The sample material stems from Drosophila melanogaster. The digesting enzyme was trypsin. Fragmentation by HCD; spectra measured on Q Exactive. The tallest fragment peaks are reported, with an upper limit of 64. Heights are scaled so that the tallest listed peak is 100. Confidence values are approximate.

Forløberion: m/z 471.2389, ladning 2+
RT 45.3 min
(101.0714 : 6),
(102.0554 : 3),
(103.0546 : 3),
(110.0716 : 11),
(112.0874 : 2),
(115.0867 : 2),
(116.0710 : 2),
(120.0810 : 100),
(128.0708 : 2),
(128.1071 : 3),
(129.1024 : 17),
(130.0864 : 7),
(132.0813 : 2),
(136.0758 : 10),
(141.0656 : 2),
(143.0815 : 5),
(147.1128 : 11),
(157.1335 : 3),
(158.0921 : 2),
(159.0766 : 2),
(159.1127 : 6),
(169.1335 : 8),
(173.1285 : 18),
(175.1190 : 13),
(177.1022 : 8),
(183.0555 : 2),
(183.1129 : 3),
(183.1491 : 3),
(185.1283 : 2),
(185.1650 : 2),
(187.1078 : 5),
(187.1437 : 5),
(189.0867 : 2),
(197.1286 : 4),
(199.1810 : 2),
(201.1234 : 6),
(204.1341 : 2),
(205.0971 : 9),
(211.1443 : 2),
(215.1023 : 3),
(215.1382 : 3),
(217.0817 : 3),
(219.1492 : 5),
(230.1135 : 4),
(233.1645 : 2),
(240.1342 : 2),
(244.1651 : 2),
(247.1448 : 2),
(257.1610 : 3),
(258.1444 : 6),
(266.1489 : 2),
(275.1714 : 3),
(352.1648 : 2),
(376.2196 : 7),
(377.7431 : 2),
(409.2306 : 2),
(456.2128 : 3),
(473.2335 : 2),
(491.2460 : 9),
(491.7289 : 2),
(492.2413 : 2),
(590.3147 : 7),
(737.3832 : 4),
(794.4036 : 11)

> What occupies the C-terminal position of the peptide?
K, that is, lysine.

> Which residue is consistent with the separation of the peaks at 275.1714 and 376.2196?
The peaks are 101.0482 apart, matching threonine (T) with residue mass 101.0477.

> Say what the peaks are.
y1 = 147.1128; y2 = 275.1714; y3 = 376.2196; y4 = 491.2460; y5 = 590.3147; y6 = 737.3832; y7 = 794.4036; b2 = 205.0971; b3 = 352.1648; y1-H2O = 129.1024; y1-NH3 = 130.0864; y2-H2O = 257.1610; y2-NH3 = 258.1444; y4-H2O = 473.2335; a2 = 177.1022; internal VD-CO = 187.1078; internal DT-CO = 189.0867; internal VD = 215.1023; internal DT = 217.0817; internal FV-CO = 219.1492; internal TQ = 230.1135; internal FV = 247.1448; imm. Q = 101.0714; imm. F = 120.0810

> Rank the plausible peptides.
FGFVDTQK [0.99]

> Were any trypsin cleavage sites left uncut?
None were missed.

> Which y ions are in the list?
y1, y2, y3, y4, y5, y6 and y7.